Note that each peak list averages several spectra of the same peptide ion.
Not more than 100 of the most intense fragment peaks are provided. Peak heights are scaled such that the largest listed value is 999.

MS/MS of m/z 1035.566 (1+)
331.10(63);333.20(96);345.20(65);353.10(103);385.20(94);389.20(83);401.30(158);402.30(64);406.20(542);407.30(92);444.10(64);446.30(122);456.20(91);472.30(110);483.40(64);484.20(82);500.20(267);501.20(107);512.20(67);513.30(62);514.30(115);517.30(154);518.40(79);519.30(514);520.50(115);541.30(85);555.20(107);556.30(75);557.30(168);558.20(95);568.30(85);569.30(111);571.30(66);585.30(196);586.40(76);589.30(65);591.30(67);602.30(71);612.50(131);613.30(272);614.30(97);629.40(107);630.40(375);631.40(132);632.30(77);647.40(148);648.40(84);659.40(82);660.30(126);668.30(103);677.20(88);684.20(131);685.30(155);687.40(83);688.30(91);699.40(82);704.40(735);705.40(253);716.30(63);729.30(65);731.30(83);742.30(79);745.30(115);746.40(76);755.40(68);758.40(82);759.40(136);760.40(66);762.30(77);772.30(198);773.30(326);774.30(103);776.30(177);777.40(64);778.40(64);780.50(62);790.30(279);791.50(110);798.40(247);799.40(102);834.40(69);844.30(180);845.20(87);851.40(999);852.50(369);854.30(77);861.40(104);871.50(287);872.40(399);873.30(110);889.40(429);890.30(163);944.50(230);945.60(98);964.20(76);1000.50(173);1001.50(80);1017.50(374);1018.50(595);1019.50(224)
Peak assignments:
| m/z | ion |
|---|---|
| 851.40 | y7 |
| 704.40 | y6 |
| 1018.50 | p-NH3 |
| 406.20 | y3 |
| 519.30 | y4 |
| 889.40 | b8 |
| 872.40 | b8-NH3 |
| 630.40 | b6 |
| 1017.50 | p-H2O |
| 852.50 | y7 isotope |
| 871.50 | b8-H2O |
| 790.30 | b7 |
| 705.40 | y6 isotope |
| 772.30 | b7-H2O |
| 890.30 | b8 isotope |
| 517.30 | b5 |
| 647.40 | y5 |
| 631.40 | b6 isotope |
| 873.30 | b8-NH3 isotope |
| 407.30 | y3 isotope |
| 389.20 | b4 |
Interpretation: ALFGQLC[Carbamidomethyl]VK, 99%
Modified residues: carbamidomethylation on C7
Molecular formula: C47H78N12O12S
Protein: Glycerol kinase (glpK, P0A6F3)
Residues: 250-258
Organism: Escherichia coli
Order taken from the database: A1-L2

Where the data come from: In terms of species, the sample is from Escherichia coli. For these spectra the fragmentation method was CID. Fragments were measured at unit resolution, so match them within 0.5 m/z.